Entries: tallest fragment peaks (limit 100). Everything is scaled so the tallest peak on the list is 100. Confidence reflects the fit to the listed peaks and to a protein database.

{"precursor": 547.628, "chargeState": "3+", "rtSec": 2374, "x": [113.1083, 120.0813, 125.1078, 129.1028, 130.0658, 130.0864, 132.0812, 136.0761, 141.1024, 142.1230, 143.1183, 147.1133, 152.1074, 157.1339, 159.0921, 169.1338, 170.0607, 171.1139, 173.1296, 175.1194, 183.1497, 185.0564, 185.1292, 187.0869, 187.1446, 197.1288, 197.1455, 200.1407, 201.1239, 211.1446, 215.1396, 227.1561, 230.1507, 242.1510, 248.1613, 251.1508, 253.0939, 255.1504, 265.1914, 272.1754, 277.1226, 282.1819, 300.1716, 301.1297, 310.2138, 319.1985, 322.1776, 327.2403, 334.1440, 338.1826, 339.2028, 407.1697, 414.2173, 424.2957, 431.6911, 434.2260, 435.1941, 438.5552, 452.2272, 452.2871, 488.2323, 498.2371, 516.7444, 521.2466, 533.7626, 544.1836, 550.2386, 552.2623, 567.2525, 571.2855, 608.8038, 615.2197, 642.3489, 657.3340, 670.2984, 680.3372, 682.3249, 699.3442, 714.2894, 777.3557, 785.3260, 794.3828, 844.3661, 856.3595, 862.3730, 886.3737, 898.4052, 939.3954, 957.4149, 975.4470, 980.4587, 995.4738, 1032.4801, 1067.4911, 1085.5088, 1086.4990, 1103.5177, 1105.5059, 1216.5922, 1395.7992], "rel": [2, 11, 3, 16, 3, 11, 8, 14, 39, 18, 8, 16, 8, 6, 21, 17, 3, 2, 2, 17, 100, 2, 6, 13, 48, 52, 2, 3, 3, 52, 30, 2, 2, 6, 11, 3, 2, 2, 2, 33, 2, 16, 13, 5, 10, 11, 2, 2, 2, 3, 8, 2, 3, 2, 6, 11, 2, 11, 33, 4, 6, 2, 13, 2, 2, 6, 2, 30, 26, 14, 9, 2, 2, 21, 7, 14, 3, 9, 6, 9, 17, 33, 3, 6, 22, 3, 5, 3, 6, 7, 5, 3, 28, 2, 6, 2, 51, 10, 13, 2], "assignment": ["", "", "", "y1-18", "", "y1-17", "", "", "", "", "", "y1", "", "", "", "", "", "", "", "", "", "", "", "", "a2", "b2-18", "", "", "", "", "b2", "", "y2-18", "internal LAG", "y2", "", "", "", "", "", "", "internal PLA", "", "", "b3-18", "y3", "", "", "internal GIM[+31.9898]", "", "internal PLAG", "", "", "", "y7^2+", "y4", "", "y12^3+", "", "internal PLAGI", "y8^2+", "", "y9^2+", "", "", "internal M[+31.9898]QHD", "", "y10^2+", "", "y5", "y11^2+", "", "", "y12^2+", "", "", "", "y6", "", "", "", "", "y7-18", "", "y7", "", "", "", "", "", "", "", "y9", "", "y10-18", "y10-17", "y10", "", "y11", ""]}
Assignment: LTLPLAGIM[+31.9898]QHDATK 90%
Chemical formula: C71H121N19O23S | Monoisotopic mass: 1639.8603 Da | Bond coverage: 13 of 14 | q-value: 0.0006 | Measured neutral mass: 1639.862 Da

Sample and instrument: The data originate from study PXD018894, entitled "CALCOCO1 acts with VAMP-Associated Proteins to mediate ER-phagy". Species of origin: Homo sapiens. GFP immunoprecipitation (µMACS), SDS-PAGE, in-gel reduction, alkylation and trypsin digestion, C18 tip cleanup; EASY-nLC1000 with 50 cm C18 EASY-Spray column, 50 min gradient; Q Exactive, data-dependent Top10. The sample: strain: Flp-In T-REx HEK293; material: cell lysate; genotype: stable expression of EGFP-CALCOCO1; treatment: bait: EGFP-CALCOCO1; extract: GFP immunoprecipitate. Protein digestion was performed with trypsin. Acquisition details: instrument Q Exactive, fragmentation HCD.